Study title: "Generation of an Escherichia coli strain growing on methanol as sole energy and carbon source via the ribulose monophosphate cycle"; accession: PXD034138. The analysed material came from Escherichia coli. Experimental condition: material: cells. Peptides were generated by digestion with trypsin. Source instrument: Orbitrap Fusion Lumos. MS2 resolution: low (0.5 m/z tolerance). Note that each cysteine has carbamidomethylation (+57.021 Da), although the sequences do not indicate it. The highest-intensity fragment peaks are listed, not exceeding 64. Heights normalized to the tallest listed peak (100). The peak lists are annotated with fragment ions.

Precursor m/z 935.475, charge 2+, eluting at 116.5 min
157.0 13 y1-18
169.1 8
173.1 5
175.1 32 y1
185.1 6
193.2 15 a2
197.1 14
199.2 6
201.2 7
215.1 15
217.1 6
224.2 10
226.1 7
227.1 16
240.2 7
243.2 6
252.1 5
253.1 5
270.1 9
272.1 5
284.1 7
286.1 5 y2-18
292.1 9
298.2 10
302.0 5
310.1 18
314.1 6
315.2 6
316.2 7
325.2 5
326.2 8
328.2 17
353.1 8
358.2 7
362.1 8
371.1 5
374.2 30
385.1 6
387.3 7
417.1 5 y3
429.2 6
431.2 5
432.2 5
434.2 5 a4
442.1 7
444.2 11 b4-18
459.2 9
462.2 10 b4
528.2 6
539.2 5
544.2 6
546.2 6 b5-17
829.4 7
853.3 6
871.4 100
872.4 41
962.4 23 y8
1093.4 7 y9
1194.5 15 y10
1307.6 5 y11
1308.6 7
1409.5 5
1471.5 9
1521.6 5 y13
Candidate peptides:
#1 GYKLTLTMPETMSIER	confident
Modifications: none | Calculated monoisotopic mass: 1868.9376 Da | Cleavages seen: 8 of 15 | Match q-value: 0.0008 | Neutral mass: 1868.935 Da | Residues the ladder does not order: G1-K3, P9-S13, I14-E15